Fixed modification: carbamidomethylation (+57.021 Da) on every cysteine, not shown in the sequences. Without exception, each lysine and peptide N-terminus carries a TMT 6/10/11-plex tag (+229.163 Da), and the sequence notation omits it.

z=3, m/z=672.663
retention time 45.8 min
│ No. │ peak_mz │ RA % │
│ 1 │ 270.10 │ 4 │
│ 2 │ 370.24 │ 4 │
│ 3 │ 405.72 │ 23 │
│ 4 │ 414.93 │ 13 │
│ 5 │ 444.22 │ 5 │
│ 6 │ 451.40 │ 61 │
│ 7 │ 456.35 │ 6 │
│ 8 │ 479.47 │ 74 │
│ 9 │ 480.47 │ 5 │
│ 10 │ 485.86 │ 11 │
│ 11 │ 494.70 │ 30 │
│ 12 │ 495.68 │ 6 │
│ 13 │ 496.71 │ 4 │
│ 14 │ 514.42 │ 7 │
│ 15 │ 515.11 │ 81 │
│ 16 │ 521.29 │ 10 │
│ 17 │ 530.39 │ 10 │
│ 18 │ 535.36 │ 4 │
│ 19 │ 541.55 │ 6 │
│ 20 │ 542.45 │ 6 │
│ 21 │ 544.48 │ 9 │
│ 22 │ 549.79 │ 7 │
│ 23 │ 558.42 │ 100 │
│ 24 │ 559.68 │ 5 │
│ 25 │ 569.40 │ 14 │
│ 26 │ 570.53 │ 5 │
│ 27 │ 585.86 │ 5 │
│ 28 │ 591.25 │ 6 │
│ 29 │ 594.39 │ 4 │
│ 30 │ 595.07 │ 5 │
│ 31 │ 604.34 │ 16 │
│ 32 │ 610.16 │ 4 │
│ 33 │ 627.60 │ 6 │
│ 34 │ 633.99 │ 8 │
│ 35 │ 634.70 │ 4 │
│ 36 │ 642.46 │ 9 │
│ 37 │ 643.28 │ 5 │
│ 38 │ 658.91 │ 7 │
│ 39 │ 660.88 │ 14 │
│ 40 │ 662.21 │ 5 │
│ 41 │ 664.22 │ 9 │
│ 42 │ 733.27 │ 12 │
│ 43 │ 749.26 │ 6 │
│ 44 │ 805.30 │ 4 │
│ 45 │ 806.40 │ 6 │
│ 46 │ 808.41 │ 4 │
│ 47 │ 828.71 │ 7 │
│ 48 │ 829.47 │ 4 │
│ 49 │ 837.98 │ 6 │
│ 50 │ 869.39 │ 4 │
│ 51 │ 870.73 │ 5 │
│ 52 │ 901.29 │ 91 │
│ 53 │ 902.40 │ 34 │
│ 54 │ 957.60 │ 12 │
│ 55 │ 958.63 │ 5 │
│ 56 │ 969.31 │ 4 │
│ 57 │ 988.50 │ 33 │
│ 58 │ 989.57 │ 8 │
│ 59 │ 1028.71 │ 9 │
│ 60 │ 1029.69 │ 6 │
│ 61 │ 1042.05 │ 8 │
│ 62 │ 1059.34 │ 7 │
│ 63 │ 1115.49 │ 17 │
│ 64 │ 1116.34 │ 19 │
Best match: LIITSAEASPAECCQH
Probability: 99%
Modifications: only the fixed ones; Elemental formula: C81[13C]4H139N22[15N]O29S2; Share of listed intensity explained: 74%; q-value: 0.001; Peptide ends: one end was not made by the enzyme; Order not shown by the fragments: L1-I2, T4-A6, P10-A11, C14-H16
Labelled peaks:
414.93: b6^2+
444.22: y3
451.40: y7^2+
456.35: b2
479.47: b7^2+
485.86: y8-18^2+
494.70: y8^2+
515.11: b8^2+
521.29: y9-18^2+
530.39: y9^2+
541.55: a3
558.42: b9^2+
569.40: b3
570.53: b3 13C
604.34: y4
642.46: b11^2+ or a4
733.27: y5
901.29: y7
902.40: y7 13C
957.60: b7
958.63: b7 13C
988.50: y8
989.57: y8 13C
1028.71: b8
1029.69: b8 13C
1059.34: y9
1115.49: b9

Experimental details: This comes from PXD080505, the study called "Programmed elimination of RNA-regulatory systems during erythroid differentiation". Organisms in this study: Homo sapiens and Mus musculus. Sample conditions: material: sorted blood reticulocytes; method: TMT multiplexed, SPS-MS3 with FAIMS; fraction: BPRP fraction 06. Enzyme used for proteolysis: trypsin. The peptide ions were fragmented by CID. Fragments were measured at unit resolution, so match them within 0.5 m/z.